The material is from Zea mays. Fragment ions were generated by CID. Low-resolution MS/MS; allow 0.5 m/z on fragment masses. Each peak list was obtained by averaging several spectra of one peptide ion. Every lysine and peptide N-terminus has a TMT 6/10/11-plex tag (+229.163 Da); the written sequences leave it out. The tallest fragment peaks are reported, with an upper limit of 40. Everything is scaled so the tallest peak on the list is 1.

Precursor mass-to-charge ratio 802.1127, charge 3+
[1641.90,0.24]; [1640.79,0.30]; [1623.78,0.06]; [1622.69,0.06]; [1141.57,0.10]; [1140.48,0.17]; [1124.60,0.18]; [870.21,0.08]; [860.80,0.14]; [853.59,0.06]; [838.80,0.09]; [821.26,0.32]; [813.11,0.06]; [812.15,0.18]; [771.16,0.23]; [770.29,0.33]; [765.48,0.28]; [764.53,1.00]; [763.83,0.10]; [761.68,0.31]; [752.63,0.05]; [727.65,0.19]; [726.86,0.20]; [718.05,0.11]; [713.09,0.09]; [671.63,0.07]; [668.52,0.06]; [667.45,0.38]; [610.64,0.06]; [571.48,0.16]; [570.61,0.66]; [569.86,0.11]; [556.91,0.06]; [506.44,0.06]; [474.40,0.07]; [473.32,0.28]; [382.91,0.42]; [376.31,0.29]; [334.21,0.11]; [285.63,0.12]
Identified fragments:
376.31  y1
473.32  y2
285.63  y3^2+
667.45  y4
334.21  y4^2+
764.53  y5
382.91  y5^2+
853.59  b5
506.44  b7^2+
726.86  b11^2+
770.29  b12^2+
1640.79  b13
821.26  b13^2+
718.05  b11-H2O^2+
761.68  b12-H2O^2+
1623.78  b13-NH3
812.15  b13-H2O^2+
570.61  b8^2+ or y3
860.80  b14-H2O^2+ or b14-NH3^2+
474.40  y2 13C
668.52  y4 13C
765.48  y5 13C
1641.90  b13 13C
Matches:
- IQRPEASEPSQSTPPPPK (99%)
Mods: only the fixed ones
Formula: C100[13C]8H176N26[15N]2O33
Theoretical neutral mass: 2403.3164 Da
Matched intensity: 76%
Residues the ladder does not order: I1-E5, A6-S7, E8-Q11